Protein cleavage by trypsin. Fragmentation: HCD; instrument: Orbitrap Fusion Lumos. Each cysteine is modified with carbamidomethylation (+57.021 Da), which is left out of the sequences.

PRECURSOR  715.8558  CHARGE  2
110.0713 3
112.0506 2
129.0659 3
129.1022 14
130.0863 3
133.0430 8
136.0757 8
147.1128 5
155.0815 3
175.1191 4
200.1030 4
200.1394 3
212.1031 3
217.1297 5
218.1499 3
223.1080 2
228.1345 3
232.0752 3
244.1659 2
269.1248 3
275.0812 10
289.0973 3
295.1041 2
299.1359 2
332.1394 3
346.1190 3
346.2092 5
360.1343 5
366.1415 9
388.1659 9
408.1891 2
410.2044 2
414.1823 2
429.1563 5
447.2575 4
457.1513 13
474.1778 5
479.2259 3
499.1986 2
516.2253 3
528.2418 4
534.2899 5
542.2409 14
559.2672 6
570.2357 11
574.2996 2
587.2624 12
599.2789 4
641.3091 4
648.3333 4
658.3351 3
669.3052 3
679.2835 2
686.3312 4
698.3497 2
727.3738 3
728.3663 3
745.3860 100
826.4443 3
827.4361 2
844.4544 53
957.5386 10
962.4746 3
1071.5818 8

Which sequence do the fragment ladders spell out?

At charge 2+, a precursor m/z of 715.8558 gives a neutral mass of 1429.697 Da.

y ions, from the C-terminus, starting at water plus a proton (19.018):
y1 147.1128: +128.0950 = K
y2 218.1499: +71.0371 = A
y(n) 346.2092: +128.0593 = a gap that may be Q, or A + G (this step gives no order)
y(n) 447.2575: +101.0483 = T
y(n) 534.2899: +87.0324 = S
y(n) 648.3333: +114.0434 = N
y(n) 745.3860: +97.0527 = P
y(n) 844.4544: +99.0684 = V
y(n) 957.5386: +113.0842 = L/I
y(n) 1071.5818: +114.0432 = N
Beyond the last y ion, up to the whole peptide (MH+): 359.12 = a gap, not read here

Here is the b series, read from the N-terminus and starting from a proton (1.007):
b(n) 129.0659: +128.0586 = a gap that may be Q, or A + G (this step gives no order)
b(n) 200.1030: +71.0371 = A
b(n) 360.1343: +160.0313 = C(+57.02)
b(n) 474.1778: +114.0435 = N
b(n) 587.2624: +113.0846 = L/I
b(n) 686.3312: +99.0688 = V

The steps fix (128.0586 Da)ACNLVPNST(128.0593 Da)AK, where a mass stands for residues that they leave open. Leu and Ile weigh the same, so both are written L.

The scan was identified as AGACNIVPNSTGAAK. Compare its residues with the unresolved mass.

128.0586: AG, 128.059 by calculation
128.0593: GA, 128.059 by calculation
Total: 1429.698 Da calculated, 1429.697 Da from the precursor.

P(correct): 99%
Annotated peaks: {"y8": 745.3860, "y9": 844.4544, "y1-H2O": 129.1022, "b5-NH3": 457.1513, "b6": 587.2624, "b6-NH3": 570.2357, "int CN": 275.0812, "y10": 957.5386, "int CNI": 388.1659, "imm(C(cam))": 133.0430, "y11": 1071.5818, "a6": 559.2672, "y1": 147.1128, "y6": 534.2899, "b5": 474.1778, "y4": 346.2092, "b4": 360.1343, "y5": 447.2575, "b7": 686.3312, "b3": 200.1030, "y7": 648.3333, "int PNSTGA": 528.2418, "a4": 332.1394, "y8-H2O": 727.3738, "y8-NH3": 728.3663, "b7-NH3": 669.3052, "int ACN": 346.1190, "int AC": 232.0752, "int GAC": 289.0973, "y1-NH3": 130.0863, "int NI": 228.1345, "b2": 129.0659, "y2-H2O": 200.1394, "y2": 218.1499, "int PN": 212.1031, "y9-H2O": 826.4443, "a7": 658.3351, "int PNS": 299.1359}